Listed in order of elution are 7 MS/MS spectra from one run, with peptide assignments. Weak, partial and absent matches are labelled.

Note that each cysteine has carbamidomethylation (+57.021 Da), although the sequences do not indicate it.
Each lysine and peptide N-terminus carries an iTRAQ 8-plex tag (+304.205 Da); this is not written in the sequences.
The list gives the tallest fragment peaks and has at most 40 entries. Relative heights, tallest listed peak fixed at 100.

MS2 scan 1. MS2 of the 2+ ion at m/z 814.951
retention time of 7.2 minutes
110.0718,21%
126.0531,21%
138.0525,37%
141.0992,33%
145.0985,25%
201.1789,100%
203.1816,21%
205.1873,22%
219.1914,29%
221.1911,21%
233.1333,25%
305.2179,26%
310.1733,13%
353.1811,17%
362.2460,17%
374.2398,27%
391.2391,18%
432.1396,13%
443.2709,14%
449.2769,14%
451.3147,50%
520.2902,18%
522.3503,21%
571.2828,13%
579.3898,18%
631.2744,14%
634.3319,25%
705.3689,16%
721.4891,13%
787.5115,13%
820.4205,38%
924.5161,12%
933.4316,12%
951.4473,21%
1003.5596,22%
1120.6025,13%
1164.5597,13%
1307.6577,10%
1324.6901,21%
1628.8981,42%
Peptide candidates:
1. SQNADMVQK - 65%
Explained peaks: 451.3147 y1, 1628.8981 p, 820.4205 b5, 951.4473 b6, 924.5161 y5, 933.4316 b6-H2O

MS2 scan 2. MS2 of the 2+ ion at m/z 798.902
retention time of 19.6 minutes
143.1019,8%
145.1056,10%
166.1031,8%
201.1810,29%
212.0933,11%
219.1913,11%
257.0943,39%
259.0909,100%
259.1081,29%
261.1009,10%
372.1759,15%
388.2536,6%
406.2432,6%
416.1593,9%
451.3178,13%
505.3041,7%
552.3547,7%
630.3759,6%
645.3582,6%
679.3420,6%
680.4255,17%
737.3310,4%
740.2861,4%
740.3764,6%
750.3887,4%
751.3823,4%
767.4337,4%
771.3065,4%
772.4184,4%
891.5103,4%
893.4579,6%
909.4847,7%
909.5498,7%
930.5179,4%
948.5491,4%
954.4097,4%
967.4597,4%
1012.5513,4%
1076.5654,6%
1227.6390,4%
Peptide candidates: no reliable match

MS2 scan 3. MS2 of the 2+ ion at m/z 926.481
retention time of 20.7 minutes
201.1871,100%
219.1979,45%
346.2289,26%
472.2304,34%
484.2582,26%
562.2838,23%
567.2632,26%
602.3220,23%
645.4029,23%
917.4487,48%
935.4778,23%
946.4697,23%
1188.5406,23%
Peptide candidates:
1. DHVTCSPSSALAFR - 40%
Explained peaks: 917.4487 b5, 935.4778 y9, 1188.5406 b8

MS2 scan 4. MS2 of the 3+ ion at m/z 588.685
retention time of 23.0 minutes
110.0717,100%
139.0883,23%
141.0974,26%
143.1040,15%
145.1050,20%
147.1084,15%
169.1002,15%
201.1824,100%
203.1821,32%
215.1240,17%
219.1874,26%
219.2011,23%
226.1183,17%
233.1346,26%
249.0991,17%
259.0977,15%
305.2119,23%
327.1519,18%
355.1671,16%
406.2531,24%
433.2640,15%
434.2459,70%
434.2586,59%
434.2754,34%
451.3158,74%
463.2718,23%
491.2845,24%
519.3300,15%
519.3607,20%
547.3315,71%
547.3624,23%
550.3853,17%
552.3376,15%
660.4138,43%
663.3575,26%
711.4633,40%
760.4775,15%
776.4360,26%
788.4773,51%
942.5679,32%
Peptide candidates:
1. ELLQHQFLK - 90%
Modifications: only the fixed ones
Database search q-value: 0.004
Explained peaks: 110.0717 imm(H), 451.3158 y1, 547.3315 b2, 434.2586 b1, 788.4773 b4, 660.4138 b3, 711.4633 y3, 406.2531 a1, 305.2119 whole tag, 463.2718 b5++, 547.3624 y2-NH3, 760.4775 a4

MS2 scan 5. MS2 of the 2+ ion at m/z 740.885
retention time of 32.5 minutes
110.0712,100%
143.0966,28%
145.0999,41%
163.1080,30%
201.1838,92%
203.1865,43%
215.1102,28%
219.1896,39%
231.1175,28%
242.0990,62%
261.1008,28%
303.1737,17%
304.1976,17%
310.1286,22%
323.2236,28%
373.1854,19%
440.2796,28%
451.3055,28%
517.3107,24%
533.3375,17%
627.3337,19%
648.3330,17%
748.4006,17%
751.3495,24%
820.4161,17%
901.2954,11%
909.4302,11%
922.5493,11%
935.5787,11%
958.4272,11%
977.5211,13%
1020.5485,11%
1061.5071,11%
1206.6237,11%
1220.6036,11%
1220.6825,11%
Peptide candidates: unassigned

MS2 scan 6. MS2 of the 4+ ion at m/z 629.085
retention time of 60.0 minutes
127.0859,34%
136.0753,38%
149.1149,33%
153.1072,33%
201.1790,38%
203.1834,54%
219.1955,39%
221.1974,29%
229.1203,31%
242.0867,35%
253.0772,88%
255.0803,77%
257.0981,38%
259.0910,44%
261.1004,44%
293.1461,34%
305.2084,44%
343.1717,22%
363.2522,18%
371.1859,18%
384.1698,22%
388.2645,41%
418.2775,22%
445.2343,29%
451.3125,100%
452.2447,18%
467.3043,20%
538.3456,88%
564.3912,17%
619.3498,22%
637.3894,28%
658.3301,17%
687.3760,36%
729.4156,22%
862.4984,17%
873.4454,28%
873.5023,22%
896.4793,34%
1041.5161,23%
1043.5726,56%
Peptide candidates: unidentified

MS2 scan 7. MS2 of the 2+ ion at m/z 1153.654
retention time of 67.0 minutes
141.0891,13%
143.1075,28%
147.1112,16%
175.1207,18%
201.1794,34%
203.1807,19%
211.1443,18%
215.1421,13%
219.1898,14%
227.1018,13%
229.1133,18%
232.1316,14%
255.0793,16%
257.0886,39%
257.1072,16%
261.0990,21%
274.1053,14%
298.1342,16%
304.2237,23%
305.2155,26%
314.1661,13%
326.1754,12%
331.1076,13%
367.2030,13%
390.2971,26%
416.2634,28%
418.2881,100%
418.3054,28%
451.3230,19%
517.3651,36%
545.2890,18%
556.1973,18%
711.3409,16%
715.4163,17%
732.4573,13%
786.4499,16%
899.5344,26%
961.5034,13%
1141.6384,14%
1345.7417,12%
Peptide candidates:
1. LVSQDNFGLELAAVEAAVR - 99%
Modifications: only the fixed ones
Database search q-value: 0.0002
Explained peaks: 517.3651 b2, 416.2634 y4, 305.2155 whole tag, 390.2971 a1, 899.5344 y9, 175.1207 y1, 715.4163 y7, 786.4499 y8, 1141.6384 y11, 732.4573 b4, 1345.7417 y13

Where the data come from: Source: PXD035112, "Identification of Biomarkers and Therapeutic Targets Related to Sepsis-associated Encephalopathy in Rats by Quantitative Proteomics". The sample derives from Rattus norvegicus. Whole brains (3 pooled per tube) lysed in SDS buffer, reduced, alkylated, trypsin digested, iTRAQ 8-plex labelled, high-pH reversed-phase fractionated into 12 fractions, nano-LC C18 with data-dependent acquisition on a TripleTOF 5600. Sample conditions: strain: Sprague-Dawley; material: whole brain tissue; time: 24 h after surgery; mixed groups: cecal ligation and puncture sepsis and sham surgery. Enzyme: trypsin. Instrument used: TripleTOF 5600.